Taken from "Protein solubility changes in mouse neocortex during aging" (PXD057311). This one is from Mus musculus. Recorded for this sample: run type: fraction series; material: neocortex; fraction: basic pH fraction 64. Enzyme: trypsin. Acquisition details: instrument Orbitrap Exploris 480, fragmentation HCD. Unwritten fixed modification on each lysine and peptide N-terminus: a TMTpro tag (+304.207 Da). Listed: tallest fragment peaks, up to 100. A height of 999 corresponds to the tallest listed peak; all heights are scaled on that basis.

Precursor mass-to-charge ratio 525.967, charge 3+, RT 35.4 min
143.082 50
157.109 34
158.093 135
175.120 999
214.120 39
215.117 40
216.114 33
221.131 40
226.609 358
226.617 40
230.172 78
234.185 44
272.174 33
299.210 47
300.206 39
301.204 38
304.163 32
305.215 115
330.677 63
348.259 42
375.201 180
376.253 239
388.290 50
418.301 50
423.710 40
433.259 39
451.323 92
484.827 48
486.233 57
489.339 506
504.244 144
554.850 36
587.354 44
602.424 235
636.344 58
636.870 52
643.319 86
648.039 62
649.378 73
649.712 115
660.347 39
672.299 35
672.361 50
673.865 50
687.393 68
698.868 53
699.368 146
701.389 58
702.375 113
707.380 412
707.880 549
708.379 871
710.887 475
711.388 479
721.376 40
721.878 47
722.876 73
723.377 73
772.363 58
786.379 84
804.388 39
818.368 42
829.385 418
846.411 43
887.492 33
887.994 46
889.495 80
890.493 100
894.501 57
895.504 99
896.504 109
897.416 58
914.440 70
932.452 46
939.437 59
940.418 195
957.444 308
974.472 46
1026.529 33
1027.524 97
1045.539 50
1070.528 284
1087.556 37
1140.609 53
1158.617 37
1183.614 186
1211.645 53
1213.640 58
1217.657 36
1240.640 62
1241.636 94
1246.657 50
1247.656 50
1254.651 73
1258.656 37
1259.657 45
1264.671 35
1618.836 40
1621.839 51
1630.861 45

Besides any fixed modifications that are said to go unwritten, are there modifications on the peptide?
None to report.

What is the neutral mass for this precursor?
Take the m/z, subtract 1.00728, multiply what remains by 3, and you get 1574.879 Da.

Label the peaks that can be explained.
ion	m/z
y1	175.120
y2	304.163
y3	375.201
y4	504.244
y5	660.347
y5 2+	330.677
y7	846.411
y7 2+	423.710
y8	974.472
y9	1087.556
b1	376.253
b2	489.339
b3	602.424
b9 2+	636.870
b10 2+	701.389
y1-H2O	157.109
y1-NH3	158.093
y4-H2O	486.233
y5-NH3	643.319
y6-NH3	772.363
y7-NH3	829.385
y8-NH3	957.444
y9-NH3	1070.528
y10-NH3	1183.614
a1	348.259
intact tag	305.215

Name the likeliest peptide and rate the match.
ALLQGEREAER (99%)

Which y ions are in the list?
y1, y2, y3, y4, y5, y7, y8 and y9.

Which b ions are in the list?
b1, b2, b3, b9 and b10.